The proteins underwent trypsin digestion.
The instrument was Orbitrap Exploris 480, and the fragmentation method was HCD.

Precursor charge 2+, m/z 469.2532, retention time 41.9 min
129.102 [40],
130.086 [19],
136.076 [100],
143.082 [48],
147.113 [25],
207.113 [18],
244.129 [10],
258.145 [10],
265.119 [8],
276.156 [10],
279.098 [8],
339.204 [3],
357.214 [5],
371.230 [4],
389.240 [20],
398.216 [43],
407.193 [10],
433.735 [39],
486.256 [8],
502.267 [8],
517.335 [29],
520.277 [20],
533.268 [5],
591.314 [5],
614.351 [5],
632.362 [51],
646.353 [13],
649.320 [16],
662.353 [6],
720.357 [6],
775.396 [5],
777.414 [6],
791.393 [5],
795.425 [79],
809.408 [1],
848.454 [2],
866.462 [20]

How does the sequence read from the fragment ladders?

Precursor neutral mass is 936.492 Da (m/z 469.2532, charge state 2+).

Reading the y ions from the C-terminus, with water plus a proton (19.018) as the start:
y1 147.113: +128.095 = K
y2 276.156: +129.043 = E
y3 389.240: +113.084 = L/I
y4 517.335: +128.095 = K
y5 632.362: +115.027 = D
y6 795.425: +163.063 = Y
y7 866.462: +71.037 = A
Subtracting the last y ion from MH+: 71.04 = A

b ladder from the N-terminus, baseline proton = 1.007:
b2 143.082: +142.075 = tentatively A + A
b(n) 662.353: +519.271 = a gap, not read here
b(n) 791.393: +129.040 = E
Last b ion to MH+ minus water: 128.10 = K

AAYDKLEK matches; calculated mass 936.492 Da. The ladders do not distinguish L from I.

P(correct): 99%
Identified fragments: 147.113: y1, 276.156: y2, 389.240: y3, 517.335: y4, 632.362: y5, 795.425: y6, 398.216: y6^2+, 866.462: y7, 433.735: y7^2+, 143.082: b2, 662.353: b6, 791.393: b7, 129.102: y1-H2O, 130.086: y1-NH3, 258.145: y2-H2O, 371.230: y3-H2O, 614.351: y5-H2O, 777.414: y6-H2O, 848.454: y7-H2O, 244.129: DK internal, 279.098: YD internal, 357.214: DKL internal, 407.193: YDK internal, 486.256: DKLE internal, 520.277: YDKL internal, 136.076: Y immonium